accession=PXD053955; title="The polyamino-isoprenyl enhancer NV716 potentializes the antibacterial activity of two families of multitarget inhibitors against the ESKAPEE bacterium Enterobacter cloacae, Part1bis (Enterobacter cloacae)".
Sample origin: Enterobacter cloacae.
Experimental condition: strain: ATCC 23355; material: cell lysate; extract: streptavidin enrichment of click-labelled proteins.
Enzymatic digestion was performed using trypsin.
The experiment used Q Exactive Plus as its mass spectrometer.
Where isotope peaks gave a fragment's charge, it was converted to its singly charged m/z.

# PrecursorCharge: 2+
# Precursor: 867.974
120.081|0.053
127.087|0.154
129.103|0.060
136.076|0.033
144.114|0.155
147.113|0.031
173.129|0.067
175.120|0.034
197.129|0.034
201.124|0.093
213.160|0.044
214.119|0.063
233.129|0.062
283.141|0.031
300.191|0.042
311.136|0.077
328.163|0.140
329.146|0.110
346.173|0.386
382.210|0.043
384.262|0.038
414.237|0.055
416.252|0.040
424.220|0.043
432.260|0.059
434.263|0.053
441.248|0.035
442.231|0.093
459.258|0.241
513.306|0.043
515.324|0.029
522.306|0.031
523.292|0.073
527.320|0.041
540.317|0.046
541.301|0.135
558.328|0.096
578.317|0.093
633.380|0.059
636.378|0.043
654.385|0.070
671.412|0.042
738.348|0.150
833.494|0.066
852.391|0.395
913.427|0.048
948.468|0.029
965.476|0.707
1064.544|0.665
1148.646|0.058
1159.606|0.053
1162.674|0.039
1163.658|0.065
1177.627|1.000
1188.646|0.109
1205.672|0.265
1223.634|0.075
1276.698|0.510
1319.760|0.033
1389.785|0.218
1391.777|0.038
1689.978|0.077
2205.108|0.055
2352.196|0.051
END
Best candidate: SSK(carb)LVLVLNC(cam)GSSSLK
Match confidence: high, 90%
Other candidates: n/a
Formula: C73H131N21O25S
Theoretical neutral mass: 1733.9346 Da
Intensity explained: 71%
From protein: Acetate kinase (ackA, A0ABD0BSG2)
Order not shown by the fragments: S1-K3, G11-S12, S13-L15
Labelled peaks: 129.103 -> y1-H2O, 147.113 -> y1, 173.129 -> int. SL-CO, 201.124 -> int. SL, 213.160 -> int. LV, 328.163 -> b3-H2O, 329.146 -> b3-NH3, 346.173 -> b3, 384.262 -> int. K(carb)LV, 416.252 -> y4-H2O, 434.263 -> y4, 441.248 -> b4-H2O, 442.231 -> b4-NH3, 459.258 -> b4, 540.317 -> b5-H2O, 541.301 -> b5-NH3, 558.328 -> b5, 578.317 -> y6, 654.385 -> b6-NH3, 671.412 -> b6, 738.348 -> y7, 852.391 -> y8, 965.476 -> y9, 1064.544 -> y10, 1177.627 -> y11, 1276.698 -> y12, 1389.785 -> y13